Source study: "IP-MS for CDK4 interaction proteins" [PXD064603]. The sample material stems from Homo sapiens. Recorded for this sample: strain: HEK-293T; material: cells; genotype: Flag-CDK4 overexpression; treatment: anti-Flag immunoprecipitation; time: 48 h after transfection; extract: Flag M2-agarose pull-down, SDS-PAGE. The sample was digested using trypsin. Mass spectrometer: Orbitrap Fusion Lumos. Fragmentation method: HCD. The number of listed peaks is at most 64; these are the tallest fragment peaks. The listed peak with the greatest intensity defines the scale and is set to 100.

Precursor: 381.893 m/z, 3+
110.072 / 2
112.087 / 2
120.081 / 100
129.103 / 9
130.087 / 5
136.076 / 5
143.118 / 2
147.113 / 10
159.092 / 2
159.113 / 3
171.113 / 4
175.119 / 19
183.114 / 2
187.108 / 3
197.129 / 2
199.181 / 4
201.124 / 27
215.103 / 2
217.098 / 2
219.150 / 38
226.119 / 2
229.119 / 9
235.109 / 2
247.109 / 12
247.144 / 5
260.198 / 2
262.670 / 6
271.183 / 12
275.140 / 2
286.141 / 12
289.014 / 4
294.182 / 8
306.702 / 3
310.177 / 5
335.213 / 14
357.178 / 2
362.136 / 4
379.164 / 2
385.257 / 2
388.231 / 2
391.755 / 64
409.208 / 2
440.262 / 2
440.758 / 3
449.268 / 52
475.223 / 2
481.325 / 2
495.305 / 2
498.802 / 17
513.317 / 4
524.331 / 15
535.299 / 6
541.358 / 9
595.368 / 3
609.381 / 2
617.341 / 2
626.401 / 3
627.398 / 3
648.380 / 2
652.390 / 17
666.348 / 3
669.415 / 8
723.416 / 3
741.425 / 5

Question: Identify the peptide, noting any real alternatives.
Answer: FVDLGAPLRR
Confidence in the match: near certain, 99%

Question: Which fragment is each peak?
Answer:
112.09  immonium R-NH3
120.08  immonium F
143.12  int. LG-CO
171.11  int. LG
175.12  y1
187.11  int. VD-CO
201.12  int. DL-CO
215.10  int. VD
219.15  a2
226.12  int. GAP
229.12  int. DL
247.14  b2
262.67  y4-NH3++
271.18  y4++
286.14  int. DLG
306.70  y5++
335.21  y6++
357.18  int. DLGA
391.76  y7++
440.26  y8-H2O++
440.76  y8-NH3++
449.27  y8++
498.80  y9++
524.33  y4-NH3
541.36  y4
595.37  y5-NH3
652.39  y6-NH3
669.42  y6

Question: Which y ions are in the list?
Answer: y1, y4, y5, y6, y7, y8 and y9.

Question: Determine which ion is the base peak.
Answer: m/z 120.081, ion immonium F, the immonium ion of phenylalanine.